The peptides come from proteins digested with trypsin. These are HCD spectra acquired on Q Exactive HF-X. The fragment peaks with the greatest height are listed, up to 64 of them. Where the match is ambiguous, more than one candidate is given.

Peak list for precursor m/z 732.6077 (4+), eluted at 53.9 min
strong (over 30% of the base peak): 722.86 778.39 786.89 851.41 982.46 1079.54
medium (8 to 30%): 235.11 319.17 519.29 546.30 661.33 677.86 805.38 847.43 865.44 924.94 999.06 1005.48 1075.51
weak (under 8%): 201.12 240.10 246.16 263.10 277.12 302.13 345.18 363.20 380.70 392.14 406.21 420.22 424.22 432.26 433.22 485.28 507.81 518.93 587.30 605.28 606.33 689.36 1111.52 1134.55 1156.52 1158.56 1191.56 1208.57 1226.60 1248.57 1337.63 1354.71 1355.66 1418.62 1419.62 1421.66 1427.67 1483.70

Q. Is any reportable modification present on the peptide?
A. No.

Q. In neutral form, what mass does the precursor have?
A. Result 2926.402 Da; calc: (m/z − 1.00728) × 4.

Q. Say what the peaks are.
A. y3 at 319.17 | y4 at 432.26 | y5 at 546.30 | y6 at 661.33 | y8 at 805.38 | y14^2 at 722.86 | y15^2 at 786.89 | y16^2 at 851.41 | y17^2 at 924.94 | y18^2 at 982.46 | y20^2 at 1075.51 | b4 at 406.21 | b5 at 519.29 | b6 at 606.33 | b9 at 865.44 | b11 at 1079.54 | b12 at 1226.60 | b13 at 1355.66 | b14 at 1483.70 | b19^2 at 1005.48 | b23^2 at 1191.56 | b24^2 at 1248.57 | b7-H2O at 689.36 | b7-H2O^2 at 345.18 | b8-H2O^2 at 380.70 | b9-H2O at 847.43 | b9-H2O^2 at 424.22 | b13-H2O at 1337.63 | int(IS) at 201.12 | int(DF-CO) at 235.11 | int(DF) at 263.10 | int(FE) at 277.12 | int(SVD) at 302.13 | int(DFE) at 392.14

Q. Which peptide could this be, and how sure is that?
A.
1. KYGGISTASVDFEQPTRDGLGSDNIGSR 99%

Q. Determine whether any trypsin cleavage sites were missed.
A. Missed cleavage count: 2; located after K1 and R17.